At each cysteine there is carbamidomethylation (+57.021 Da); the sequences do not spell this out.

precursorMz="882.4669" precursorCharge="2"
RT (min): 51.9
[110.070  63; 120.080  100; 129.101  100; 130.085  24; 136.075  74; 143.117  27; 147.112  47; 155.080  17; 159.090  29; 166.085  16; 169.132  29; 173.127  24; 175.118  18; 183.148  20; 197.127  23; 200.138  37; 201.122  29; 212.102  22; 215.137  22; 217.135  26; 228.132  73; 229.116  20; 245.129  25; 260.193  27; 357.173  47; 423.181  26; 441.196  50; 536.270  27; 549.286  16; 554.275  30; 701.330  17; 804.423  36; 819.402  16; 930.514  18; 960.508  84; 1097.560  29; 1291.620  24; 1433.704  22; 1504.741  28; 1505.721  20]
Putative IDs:
1. [Gln->pyro-Glu]-QLDTLLHPQFDAAALK (confidence 99%)
Molecular formula: C81H126N20O24 | Calculated monoisotopic mass: 1762.9254 Da | Error: -3.5 ppm | Explained intensity: 60% | Bonds covered: 8 of 15 | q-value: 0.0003 | Precursor neutral mass: 1762.919 Da | Stretches of unproven order: Q1-T4, P8-D11
Assigned peaks: 120.080 Imm-F, 129.101 y1-H2O, 960.508 y9, 110.070 Imm-H, 441.196 b4, 147.112 y1, 804.423 b7, 554.275 b5, 201.122 internal-LD-CO, 1097.560 y10, 1504.741 b14, 536.270 b5-H2O, 260.193 y2, 423.181 b4-H2O, 130.085 y1-NH3, 1291.620 b11, 197.127 a2, 1433.704 b13, 215.137 internal-TL, 229.116 internal-LD, 549.286 y10^2

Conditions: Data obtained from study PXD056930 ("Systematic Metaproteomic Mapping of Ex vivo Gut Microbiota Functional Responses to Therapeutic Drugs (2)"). The sample: organism: human gut metagenome; material: feces (ex vivo cultured gut microbiota). The digesting enzyme was trypsin. The measurements used Orbitrap Exploris 480 as the mass spectrometer and HCD for fragmentation.